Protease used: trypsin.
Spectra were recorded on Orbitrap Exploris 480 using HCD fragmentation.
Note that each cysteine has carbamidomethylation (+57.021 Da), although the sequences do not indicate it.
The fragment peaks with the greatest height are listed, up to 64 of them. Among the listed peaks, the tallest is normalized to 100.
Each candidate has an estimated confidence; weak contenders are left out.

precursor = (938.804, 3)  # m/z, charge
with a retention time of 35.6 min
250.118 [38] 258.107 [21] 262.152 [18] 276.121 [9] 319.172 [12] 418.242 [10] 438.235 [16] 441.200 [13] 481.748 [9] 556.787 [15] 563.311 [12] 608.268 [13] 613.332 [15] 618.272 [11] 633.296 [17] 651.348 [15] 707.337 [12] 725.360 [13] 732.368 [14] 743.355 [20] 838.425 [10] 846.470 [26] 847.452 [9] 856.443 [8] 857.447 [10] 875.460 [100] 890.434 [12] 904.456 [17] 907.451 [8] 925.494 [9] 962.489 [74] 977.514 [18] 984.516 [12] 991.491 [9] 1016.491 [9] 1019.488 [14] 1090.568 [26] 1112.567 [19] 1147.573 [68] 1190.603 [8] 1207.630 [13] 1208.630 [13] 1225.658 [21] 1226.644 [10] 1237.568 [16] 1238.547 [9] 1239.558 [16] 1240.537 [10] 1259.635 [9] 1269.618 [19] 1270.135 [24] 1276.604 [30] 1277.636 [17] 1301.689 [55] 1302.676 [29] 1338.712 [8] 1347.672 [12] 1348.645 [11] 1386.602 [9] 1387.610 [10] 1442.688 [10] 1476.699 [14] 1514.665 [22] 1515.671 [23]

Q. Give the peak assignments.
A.
y2+ +SR	262.152
y5+ +STL	563.311
y8+ +PSQ	875.460
y8++	438.235
y9+ +S	962.489
y9++	481.748
y10+ +Q	1090.568
y11+ +G	1147.573
y12+ +E	1276.604
y13+ +A	1347.672
y14+ +E	1476.699
b7+	743.355
b8+ +L	856.443
b9+ +Q	984.516
b10+ +Q	1112.567
b11+ +L	1225.658
b12+ +L	1338.712
y8-H2O+	857.447
y17-NH3++	907.451
y24-H2O++	1277.636
b7-H2O+	725.360
b8-H2O+	838.425
b11-H2O+	1207.630
b11-NH3+	1208.630
AEG internal	258.107

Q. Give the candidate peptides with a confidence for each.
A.
1) EIGDQTVLQQLLEAEGQSPSQSTLSR - probable

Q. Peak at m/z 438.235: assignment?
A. At m/z 438.235: y8++, corresponding to the last 8 residues (PSQSTLSR), charge 2+.

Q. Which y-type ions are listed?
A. y2, y5, y8, y9, y10, y11, y12, y13 and y14.

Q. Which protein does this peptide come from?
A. Arginine repressor (argR, Q1D266), residues 19 to 44.